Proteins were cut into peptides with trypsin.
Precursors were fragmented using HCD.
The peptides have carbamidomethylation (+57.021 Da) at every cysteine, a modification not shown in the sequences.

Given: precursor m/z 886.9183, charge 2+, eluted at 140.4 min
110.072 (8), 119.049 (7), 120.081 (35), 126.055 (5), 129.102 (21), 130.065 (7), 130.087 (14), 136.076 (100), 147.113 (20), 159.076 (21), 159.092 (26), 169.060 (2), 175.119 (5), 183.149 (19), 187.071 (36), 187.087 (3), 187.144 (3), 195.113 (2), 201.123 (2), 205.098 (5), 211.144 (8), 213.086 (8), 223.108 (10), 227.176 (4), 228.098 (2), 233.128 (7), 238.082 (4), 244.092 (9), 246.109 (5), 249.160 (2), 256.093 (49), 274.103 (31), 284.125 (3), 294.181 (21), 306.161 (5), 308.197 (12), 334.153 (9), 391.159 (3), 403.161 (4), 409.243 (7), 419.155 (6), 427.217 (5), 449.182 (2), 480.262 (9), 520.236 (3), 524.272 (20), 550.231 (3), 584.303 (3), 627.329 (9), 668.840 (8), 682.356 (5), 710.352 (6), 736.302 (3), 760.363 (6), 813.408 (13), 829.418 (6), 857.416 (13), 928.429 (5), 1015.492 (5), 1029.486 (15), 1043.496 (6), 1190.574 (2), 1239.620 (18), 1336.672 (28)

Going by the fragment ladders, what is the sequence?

Precursor record: m/z 886.9183 | charge 2+ | neutral mass 1771.822 Da.

y fragments, read from the C-terminus, starting with one water and one proton (19.018):
y1 147.113: +128.095 = K
y2 294.181: +147.068 = F
y3 480.262: +186.081 = W
y4 627.329: +147.067 = F
y5 813.408: +186.079 = W
y6 928.429: +115.021 = D
y7 1029.486: +101.057 = T
y9 1239.620: +210.134 = possibly L/I + P
y10 1336.672: +97.052 = P
End of the y ladder to MH+: 436.16 = residues not identified by this step

We read the b series from the N-terminus, starting from a proton (1.007):
b? 187.071: +186.064 = possibly W, or A + D, or E + G
b? 274.103: +87.032 = S

Given the precursor mass, the b ion at 274.103 and the y ion at 1336.672 break bonds that are 163.06 apart: Y

What the steps support is {186.064}SYP{210.134}TDWFWFK; they leave the rest open.

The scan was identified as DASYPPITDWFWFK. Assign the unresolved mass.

- DA: calculated 186.064, observed 186.064
- PI: calculated 210.137, observed 210.134
Peptide mass: 1771.825 Da (calculated).

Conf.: 99%
Ion assignments:
136.076 → imm Y
256.093 → b3-H2O
187.071 → b2
120.081 → imm F
274.103 → b3
1336.672 → y10
159.092 → imm W
129.102 → y1-H2O
159.076 → a2
294.181 → y2
147.113 → y1
524.272 → internal PPITD
183.149 → internal PI-CO
1239.620 → y9
1029.486 → y7
130.087 → y1-NH3
813.408 → y5
308.197 → internal PPI
480.262 → y3
334.153 → internal WF
627.329 → y4
668.840 → y10++
211.144 → internal PI
409.243 → internal PPIT
419.155 → b4-H2O
760.363 → internal PITDWF
710.352 → internal PPITDW
427.217 → internal PITD
928.429 → y6
246.109 → a3
306.161 → internal WF-CO
403.161 → internal TDW
550.231 → internal TDWF
520.236 → internal WFW
449.182 → internal DWF
169.060 → b2-H2O
195.113 → internal PP